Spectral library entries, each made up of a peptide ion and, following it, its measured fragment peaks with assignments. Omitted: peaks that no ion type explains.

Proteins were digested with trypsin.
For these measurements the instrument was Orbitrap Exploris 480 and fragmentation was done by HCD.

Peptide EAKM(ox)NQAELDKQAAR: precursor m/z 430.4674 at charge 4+
101.071 38 imm Q
102.055 67 a1
173.092 30 a2
175.119 22 y1
183.077 26 b2-18
286.628 51 b5-18^2
311.173 29 b3-18
317.193 57 y3
344.691 27 y6^2
350.657 35 b6-18^2
401.233 86 y7^2
445.250 62 y4
456.751 76 y8-18^2
457.253 77 y8-18^2 13C
465.754 59 y8^2
501.273 100 y9^2
556.786 44 y10-17^2
688.374 49 y6
ID confidence: very high, 99%